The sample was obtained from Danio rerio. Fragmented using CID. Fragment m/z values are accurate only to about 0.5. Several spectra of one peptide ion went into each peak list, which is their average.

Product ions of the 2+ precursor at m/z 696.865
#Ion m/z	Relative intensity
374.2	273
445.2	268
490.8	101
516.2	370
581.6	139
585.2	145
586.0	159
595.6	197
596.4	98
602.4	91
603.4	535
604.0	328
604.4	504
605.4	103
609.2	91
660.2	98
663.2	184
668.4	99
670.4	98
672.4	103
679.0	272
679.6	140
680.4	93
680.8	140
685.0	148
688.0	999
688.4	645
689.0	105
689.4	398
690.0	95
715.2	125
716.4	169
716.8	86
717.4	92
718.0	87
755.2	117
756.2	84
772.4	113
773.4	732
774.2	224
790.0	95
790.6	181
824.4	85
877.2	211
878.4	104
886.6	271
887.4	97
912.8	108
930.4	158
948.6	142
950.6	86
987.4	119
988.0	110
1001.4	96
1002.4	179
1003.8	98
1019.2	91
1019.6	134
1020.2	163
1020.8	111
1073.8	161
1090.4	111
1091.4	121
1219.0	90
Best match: ANYGTLGLSAAAQR
Chance of being right: 99%
Other possibilities: none close
Mods: none; Backbone bonds with an ion: 9 of 13; Order taken from the database: A1-G4, Q13-R14
Peak labels:
- precursor-H2O++, 688.0
- y8, 773.4
- y6, 603.4
- y5, 516.2
- y3, 374.2
- y9, 886.6
- y4, 445.2
- b11-NH3, 1002.4
- y7, 716.4
- b10-H2O, 930.4
- b10, 948.6
- b11, 1019.6
- y10, 987.4
- b8-H2O, 772.4
- b12, 1090.4
- b7-NH3, 660.2
- y9 isotope, 887.4
- b11-H2O, 1001.4
- b6-H2O, 602.4